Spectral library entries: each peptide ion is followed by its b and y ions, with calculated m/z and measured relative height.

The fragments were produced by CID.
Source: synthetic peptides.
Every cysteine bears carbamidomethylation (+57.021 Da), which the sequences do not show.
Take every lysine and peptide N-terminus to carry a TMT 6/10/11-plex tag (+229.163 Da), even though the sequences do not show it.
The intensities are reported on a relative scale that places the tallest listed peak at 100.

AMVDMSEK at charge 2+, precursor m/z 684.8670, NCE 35
301.207	19	b1
376.276	44	y1
432.248	32	b2
505.318	8	y2
531.316	21	b3
592.350	15	y3
646.343	100	b4
723.391	91	y4
777.384	10	b5
838.418	38	y5
864.416	10	b6
937.486	27	y6
993.458	23	b7
1068.527	26	y7

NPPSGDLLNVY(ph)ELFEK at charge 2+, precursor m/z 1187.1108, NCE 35
344.213	6	b1
376.276	11	y1
441.266	2	b2
505.318	5	y2
625.351	4	b4
652.387	7	y3
682.372	3	b5
732.373	2	y9 2+
765.471	6	y4
788.915	2	y10 2+
797.399	27	b6
846.428	2	y11 2+
874.939	1	y12 2+
894.513	4	y5
910.483	9	b7
918.455	2	y13 2+
966.982	10	y14 2+
1015.508	52	y15 2+
1023.567	13	b8
1137.543	32	y6
1137.610	100	b9
1236.611	11	y7
1350.654	12	y8
1463.739	8	y9
1479.708	5	b11
1576.823	23	y10
1608.751	4	b12
1691.849	2	y11
1721.835	3	b13
1748.871	4	y12
1835.903	5	y13
1868.903	3	b14
1932.956	6	y14
1997.946	5	b15

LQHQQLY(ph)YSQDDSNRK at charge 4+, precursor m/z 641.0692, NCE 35
216.145	3	y3 3+
245.155	1	y4 3+
304.690	12	b3 2+
323.714	1	y3 2+
343.254	8	b1
367.230	68	y4 2+
368.719	44	b4 2+
376.276	18	y1
424.743	63	y5 2+
432.748	72	b5 2+
471.313	30	b2
482.256	11	y6 2+
489.290	32	b6 2+
528.901	6	y10 3+
532.377	4	y2
546.286	19	y7 2+
566.596	14	y11 3+
589.802	49	y8 2+
608.372	92	b3
609.282	51	y12 3+
610.805	51	b7 2+
646.420	5	y3
651.968	3	y13 3+
671.333	47	y9 2+
692.337	15	b8 2+
697.655	12	y14 3+
729.334	11	b15 3+
733.452	7	y4
735.853	7	b9 2+
736.430	19	b4
792.848	80	y10 2+
799.882	2	b10 2+
848.479	16	y5
849.390	100	y11 2+
857.395	30	b11 2+
864.489	10	b5
913.420	1	y12 2+
914.909	21	b12 2+
963.506	1	y6
977.573	3	b6
1045.978	2	y14 2+
1220.603	3	b7

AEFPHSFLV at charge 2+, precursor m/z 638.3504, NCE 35
406.219	13	b5 2+
430.250	3	b2
449.735	26	b6 2+
523.269	51	b7 2+
577.318	7	b3
579.811	100	b8 2+
674.371	2	b4
699.382	2	y6
811.430	8	b5
846.451	1	y7
898.462	3	b6

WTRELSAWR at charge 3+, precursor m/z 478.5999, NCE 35
175.119	23	y1
337.203	37	b3 2+
361.198	12	y2
401.724	25	b4 2+
416.250	16	b1
432.235	18	y3
458.266	13	b5 2+
459.251	19	y7 2+
501.782	19	b6 2+
509.775	11	y8 2+
517.297	15	b2
519.267	66	y4
537.301	77	b7 2+
630.340	100	b8 2+
632.352	42	y5
761.394	21	y6
1002.557	2	b6
1073.594	9	b7

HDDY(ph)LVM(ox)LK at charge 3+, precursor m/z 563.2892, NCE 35
318.701	32	y3 2+
368.235	17	y4 2+
376.276	70	y1
420.660	10	b4 2+
424.777	3	y5 2+
477.202	71	b5 2+
482.256	2	b2
489.360	60	y2
526.736	44	b6 2+
546.292	9	y6 2+
597.283	2	b3
600.254	100	b7 2+
636.395	61	y3
656.796	17	b8 2+
661.319	1	y8 2+
735.464	5	y4
840.313	5	b4
953.397	25	b5
1052.465	21	b6